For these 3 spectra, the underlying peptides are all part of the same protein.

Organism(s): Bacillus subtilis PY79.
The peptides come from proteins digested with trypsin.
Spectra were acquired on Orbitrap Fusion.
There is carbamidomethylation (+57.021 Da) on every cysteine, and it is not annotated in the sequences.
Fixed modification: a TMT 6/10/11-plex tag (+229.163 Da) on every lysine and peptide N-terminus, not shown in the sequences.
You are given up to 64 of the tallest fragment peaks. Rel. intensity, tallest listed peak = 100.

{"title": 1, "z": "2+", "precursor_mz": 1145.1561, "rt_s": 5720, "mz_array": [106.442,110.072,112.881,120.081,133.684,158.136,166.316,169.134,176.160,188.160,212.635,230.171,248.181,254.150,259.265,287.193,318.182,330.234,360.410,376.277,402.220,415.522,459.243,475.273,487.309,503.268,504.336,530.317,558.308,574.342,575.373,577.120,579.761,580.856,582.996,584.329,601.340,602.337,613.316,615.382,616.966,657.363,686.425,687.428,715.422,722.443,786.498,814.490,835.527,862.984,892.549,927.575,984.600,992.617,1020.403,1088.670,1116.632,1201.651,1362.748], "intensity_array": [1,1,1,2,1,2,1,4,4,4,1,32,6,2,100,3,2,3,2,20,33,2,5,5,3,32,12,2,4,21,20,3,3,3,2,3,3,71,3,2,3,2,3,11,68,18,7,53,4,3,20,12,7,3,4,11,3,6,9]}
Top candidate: GDTVIVLGCGPVGLFAQK
Certainty: 99%
Labelled peaks:
602.337	b4
715.422	b5
814.490	b6
402.220	b2
230.171	whole tag
503.268	b3
574.342	a4
575.373	y3
892.549	y6
376.277	y1
722.443	y4
927.575	b7
504.336	y2
1088.670	y8
687.428	a5
1362.748	y11
786.498	a6
984.600	b8
1201.651	b10
475.273	a3
835.527	y5
584.329	b4-H2O
487.309	y2-NH3
287.193	b1
254.150	int GPV
120.081	immonium F
318.182	int GLF

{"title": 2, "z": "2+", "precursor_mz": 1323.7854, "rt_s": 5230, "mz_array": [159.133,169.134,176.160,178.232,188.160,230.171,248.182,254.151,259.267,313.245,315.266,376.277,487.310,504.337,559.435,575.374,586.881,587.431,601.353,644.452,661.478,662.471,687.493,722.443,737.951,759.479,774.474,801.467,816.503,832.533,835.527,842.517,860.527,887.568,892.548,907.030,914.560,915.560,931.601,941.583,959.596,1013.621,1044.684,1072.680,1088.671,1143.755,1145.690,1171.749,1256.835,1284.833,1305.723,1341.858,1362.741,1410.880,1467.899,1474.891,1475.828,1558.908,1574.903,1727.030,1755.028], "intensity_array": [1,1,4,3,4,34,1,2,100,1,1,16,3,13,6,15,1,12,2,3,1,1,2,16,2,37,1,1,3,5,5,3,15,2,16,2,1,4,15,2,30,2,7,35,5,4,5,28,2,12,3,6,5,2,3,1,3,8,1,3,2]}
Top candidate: KGDTVIVLGCGPVGLFAQK
Certainty: 99%
Labelled peaks:
759.479	b3
1072.680	b6
230.171	whole tag
959.596	b5
1171.749	b7
892.548	y6
722.443	y4
376.277	y1
931.601	a5
575.374	y3
860.527	b4
504.337	y2
1284.833	b8
587.431	b1
1558.908	b11
1044.684	a6
1341.858	b9
559.435	a1
1362.741	y11
1145.690	y9
832.533	a4
835.527	y5
1088.671	y8
1143.755	a7
842.517	b4-H2O
487.310	y2-NH3
1305.723	y10
644.452	b2
1475.828	y12
1727.030	a13
1256.835	a8
941.583	b5-H2O
1755.028	b13
254.151	int GPV
1574.903	y13

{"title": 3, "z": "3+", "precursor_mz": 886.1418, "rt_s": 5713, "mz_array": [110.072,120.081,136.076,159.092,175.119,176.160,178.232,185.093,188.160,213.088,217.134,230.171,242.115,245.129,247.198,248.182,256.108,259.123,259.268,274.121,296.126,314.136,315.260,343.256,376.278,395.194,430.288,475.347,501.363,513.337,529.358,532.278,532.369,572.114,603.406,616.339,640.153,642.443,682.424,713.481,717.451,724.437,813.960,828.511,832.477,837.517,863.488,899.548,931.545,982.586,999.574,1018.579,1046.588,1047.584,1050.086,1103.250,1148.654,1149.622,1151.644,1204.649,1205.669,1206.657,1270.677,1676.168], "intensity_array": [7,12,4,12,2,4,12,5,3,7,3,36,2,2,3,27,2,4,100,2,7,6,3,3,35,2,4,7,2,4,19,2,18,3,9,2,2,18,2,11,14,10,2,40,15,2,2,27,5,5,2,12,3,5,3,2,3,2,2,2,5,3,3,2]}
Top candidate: LSVIADAM[Oxidation]TTGFWSVDNAGVK
Certainty: 99%
Labelled peaks:
828.511	b6
230.171	whole tag
376.278	y1
899.548	b7
529.358	b3
532.369	y3
642.443	b4
832.477	y6
717.451	y5
120.081	immonium F
159.092	immonium W
1018.579	y8
713.481	b5
603.406	y4
475.347	y2
982.586	b8-CH4SO
931.545	y7
430.288	b2
315.260	a1
343.256	b1
1046.588	b8
501.363	a3
274.121	int WS
256.108	int WS-H2O
1204.649	y9

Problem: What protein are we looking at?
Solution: Uncharacterized zinc-type alcohol dehydrogenase-like protein AdhB (adhB, O06012).

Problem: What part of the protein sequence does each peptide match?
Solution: LSVIADAMTTGFWSVDNAGVK (157-177), KGDTVIVLGCGPVGLFAQK (178-196), GDTVIVLGCGPVGLFAQK (179-196).

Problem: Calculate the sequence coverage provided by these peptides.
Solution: 40/378 residues (11%).